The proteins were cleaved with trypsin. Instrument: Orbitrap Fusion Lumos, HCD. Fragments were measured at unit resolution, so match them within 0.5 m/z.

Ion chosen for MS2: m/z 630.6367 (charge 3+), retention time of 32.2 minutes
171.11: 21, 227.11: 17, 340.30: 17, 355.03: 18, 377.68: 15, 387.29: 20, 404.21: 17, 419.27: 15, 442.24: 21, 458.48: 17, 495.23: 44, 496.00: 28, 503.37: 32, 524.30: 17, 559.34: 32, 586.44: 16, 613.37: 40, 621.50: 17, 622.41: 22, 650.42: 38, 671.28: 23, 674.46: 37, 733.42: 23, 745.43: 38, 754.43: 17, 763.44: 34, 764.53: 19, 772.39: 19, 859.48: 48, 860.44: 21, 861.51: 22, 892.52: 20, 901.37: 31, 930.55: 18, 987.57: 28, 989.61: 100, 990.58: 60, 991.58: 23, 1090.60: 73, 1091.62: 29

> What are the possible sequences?
TDHLGM[Oxidation]TEPELFVQEK
Estimated confidence: 0.99
Competing matches: nothing close

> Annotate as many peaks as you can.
{"404.21": "y3", "503.37": "y4", "650.42": "y5", "763.44": "y6", "892.52": "y7", "989.61": "y8", "495.23": "y8++", "524.30": "b5", "671.28": "b6", "772.39": "b7", "901.37": "b8", "745.43": "y6-H2O", "754.43": "b7-H2O", "442.24": "b8-H2O++", "764.53": "y6 13C", "990.58": "y8 13C"}

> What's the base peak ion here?
m/z 989.61 represents y8, namely the last 8 residues (PELFVQEK), charge 1+.